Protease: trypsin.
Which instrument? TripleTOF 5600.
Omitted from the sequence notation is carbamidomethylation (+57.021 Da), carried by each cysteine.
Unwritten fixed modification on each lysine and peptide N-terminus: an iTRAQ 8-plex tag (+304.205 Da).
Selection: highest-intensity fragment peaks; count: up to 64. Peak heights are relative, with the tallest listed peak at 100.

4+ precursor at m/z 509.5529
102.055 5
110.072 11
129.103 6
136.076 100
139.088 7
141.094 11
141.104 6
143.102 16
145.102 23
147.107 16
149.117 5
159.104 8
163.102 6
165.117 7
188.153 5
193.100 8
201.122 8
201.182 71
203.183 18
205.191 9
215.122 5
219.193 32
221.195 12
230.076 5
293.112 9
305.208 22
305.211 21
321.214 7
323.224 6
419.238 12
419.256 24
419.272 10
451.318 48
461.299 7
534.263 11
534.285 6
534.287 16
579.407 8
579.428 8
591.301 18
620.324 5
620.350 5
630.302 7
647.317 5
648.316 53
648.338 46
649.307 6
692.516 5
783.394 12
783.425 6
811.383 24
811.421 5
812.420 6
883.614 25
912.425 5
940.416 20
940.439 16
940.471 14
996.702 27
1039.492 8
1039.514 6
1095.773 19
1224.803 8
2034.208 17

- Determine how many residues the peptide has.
  Its length is 10 residues.

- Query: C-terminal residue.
  Lysine, symbol K.

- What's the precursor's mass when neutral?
  (m/z − 1.00728) × 4 = 2034.182 Da.

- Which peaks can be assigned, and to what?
  451.318 y1, 883.614 y2, 996.702 y3, 1095.773 y4, 1224.803 y5, 419.256 b1, 534.285 b2, 591.301 b3, 648.316 b4, 811.383 b5, 940.439 b6, 1039.492 b7, 620.324 a4, 783.394 a5, 230.076 internal DGG, 102.055 imm(E), 136.076 imm(Y), 305.211 whole tag

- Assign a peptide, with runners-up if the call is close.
  NDGGYEVIKK
Certainty: 99%

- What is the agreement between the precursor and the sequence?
  The theoretical m/z is 509.5542, which gives an error of -2.6 ppm.

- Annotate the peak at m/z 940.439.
  The ion b6 accounts for m/z 940.439: the first 6 residues (NDGGYE), charge 1+.

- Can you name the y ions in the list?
  y1, y2, y3, y4 and y5.